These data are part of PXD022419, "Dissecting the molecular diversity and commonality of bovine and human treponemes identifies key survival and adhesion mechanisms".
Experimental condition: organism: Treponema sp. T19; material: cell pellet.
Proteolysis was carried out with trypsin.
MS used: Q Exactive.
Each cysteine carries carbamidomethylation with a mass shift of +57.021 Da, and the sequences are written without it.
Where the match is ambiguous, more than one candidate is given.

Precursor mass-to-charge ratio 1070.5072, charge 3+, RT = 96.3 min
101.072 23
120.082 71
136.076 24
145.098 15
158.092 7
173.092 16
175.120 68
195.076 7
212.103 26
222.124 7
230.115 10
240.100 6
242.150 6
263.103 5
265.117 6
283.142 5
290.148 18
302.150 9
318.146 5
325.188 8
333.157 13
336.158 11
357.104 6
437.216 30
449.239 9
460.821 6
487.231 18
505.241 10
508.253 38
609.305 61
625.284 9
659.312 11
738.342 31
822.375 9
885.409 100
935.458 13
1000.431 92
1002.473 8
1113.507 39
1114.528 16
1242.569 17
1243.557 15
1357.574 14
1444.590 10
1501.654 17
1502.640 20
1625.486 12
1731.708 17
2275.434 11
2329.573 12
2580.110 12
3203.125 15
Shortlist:
* ATFGQATYLIQTALNDGSDELDFETAFDR (prob. 99%)
Modified residues: none | Calculated mass: 3208.4837 Da | Mass error: +5.0 ppm | Explained intensity: 81% | Bond coverage: 14 of 28 | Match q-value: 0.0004
Fragment matches: 101.07 (imm(Q)), 120.08 (imm(F)), 136.08 (imm(Y)), 145.10 (a2), 158.09 (y1-NH3), 173.09 (b2), 175.12 (y1), 212.10 (int(QT-H2O)), 230.12 (int(QT)), 242.15 (int(IQ)), 263.10 (int(DF)), 265.12 (int(TY)), 290.15 (y2), 302.15 (b3-H2O), 318.15 (int(ATY-H2O)), 333.16 (int(FGQ)), 336.16 (int(ATY)), 437.22 (y3), 449.24 (int(ATYL)), 487.23 (b5-H2O), 505.24 (b5), 508.25 (y4), 609.31 (y5), 659.31 (b7-H2O), 738.34 (y6), 822.38 (b8-H2O), 885.41 (y7), 935.46 (b9-H2O), 1000.43 (y8), 1113.51 (y9), 1242.57 (y10), 1357.57 (y11), 1501.65 (y13)